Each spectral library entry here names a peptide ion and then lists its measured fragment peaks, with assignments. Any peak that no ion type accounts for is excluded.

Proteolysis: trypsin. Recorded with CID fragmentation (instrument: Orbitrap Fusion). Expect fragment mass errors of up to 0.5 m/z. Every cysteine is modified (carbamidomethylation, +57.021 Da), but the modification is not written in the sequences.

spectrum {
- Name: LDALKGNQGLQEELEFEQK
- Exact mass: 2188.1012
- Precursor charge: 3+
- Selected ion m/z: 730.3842
mass	relative abundance	Ion
404.24	285	y3
551.26	784	y4
552.30	259	y4+i
570.06	259	b11²⁺
590.39	260	y9²⁺
598.34	340	b6
634.66	619	b12²⁺
680.33	587	y5
690.31	296	b13-NH3²⁺ or b13-H2O²⁺
698.99	999	b13²⁺
712.50	462	b7
793.46	539	y6
794.44	324	y6+i
820.01	495	b15²⁺
884.52	238	b16-H2O²⁺
893.72	319	b16²⁺
922.46	565	y7
923.50	273	y7+i
958.14	374	b17²⁺
980.77	265	y17²⁺
1010.63	283	b10
1022.46	356	b18²⁺
1051.52	554	y8
}
How sure: 99%

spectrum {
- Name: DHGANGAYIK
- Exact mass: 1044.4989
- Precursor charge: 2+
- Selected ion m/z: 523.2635
mass	relative abundance	Ion
225.17	25	a2
235.02	24	b2-H2O
236.06	34	b2-NH3
253.07	274	b2
260.15	23	y2
310.14	44	b3
381.16	38	b4
423.22	23	y3
466.05	281	y9²⁺
495.29	25	b5
514.46	999	parent-H2O²⁺
551.33	24	y5
623.28	36	b7
665.44	63	y6
666.34	16	y6+i
736.44	66	y7
737.37	26	y7+i
768.33	16	b8-H2O
786.33	79	b8
787.36	34	b8+i
793.49	537	y8
794.42	232	y8+i
899.43	63	b9
900.46	16	b9+i
}
How sure: 99%

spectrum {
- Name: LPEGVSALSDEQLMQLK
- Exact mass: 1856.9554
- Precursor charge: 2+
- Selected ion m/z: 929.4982
mass	relative abundance	Ion
496.35	193	b5
519.31	225	y4
565.20	151	b6-H2O
654.30	213	b7
767.46	282	b8
768.41	162	b8+i
815.52	122	y15-H2O²⁺
854.53	185	b9
872.88	406	y16²⁺
889.57	207	y7
1004.55	267	y8
1091.56	999	y9
1092.55	256	y9+i
1204.62	586	y10
1205.53	126	y10+i
1226.58	118	b12
1275.87	368	y11
1362.71	715	y12
1363.66	671	y12+i
}
How sure: 99%